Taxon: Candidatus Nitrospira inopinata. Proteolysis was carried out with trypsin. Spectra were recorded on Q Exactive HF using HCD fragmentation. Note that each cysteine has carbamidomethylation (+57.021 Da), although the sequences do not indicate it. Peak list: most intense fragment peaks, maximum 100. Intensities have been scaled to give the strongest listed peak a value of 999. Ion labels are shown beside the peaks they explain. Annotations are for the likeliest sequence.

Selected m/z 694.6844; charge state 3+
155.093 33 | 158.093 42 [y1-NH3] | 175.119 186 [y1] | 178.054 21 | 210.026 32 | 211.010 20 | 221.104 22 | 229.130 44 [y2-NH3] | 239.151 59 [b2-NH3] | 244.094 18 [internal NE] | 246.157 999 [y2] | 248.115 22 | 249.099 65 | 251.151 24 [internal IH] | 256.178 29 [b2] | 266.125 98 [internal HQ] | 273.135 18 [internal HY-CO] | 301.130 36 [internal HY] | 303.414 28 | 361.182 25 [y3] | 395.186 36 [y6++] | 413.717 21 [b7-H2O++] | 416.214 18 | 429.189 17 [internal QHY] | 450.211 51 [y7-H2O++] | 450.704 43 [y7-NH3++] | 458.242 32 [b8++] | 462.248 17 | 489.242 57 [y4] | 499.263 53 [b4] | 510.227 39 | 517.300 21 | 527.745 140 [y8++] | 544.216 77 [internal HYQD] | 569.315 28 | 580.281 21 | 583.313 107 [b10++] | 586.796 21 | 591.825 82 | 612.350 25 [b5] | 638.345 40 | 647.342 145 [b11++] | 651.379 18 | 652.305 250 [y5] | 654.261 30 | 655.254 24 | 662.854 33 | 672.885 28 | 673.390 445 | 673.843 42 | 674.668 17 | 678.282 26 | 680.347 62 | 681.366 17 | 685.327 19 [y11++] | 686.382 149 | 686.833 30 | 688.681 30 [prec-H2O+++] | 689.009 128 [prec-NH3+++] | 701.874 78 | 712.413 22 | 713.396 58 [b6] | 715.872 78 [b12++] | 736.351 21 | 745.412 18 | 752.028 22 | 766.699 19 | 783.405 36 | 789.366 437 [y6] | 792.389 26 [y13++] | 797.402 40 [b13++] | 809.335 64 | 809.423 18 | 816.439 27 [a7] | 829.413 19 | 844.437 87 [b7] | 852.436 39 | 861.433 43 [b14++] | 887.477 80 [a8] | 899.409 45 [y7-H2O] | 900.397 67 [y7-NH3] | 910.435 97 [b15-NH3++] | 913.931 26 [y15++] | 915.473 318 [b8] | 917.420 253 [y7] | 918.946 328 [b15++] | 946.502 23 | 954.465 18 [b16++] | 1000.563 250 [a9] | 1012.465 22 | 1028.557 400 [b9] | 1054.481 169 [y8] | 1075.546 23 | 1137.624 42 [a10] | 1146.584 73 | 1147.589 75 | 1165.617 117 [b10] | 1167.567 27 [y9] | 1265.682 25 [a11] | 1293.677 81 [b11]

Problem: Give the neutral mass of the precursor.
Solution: 2081.031 Da, from (m/z − 1.00728) × 3.

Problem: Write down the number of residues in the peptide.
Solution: Residue count: 17.

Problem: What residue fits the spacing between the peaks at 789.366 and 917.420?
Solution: Peak-to-peak difference 128.054; matches glutamine (Q), residue mass 128.059.

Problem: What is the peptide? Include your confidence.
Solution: VRNELTMAIHQHYQDAR
Match confidence: 99%
Not ruled out: nothing close

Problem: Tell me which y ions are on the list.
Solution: y1, y2, y3, y4, y5, y6, y7, y8, y9, y11, y13 and y15.

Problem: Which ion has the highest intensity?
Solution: The ion observed at m/z 246.157 is y2. It represents the last 2 residues (AR), charge 1+.

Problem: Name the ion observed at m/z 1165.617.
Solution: The identity of the m/z 1165.617 peak is b10: the first 10 residues (VRNELTMAIH), charge 1+.

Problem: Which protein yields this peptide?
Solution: Putative Heavy metal efflux system, outer membrane lipoprotein (NITINOP_2328, A0A0S4KY09), residues 339 to 355.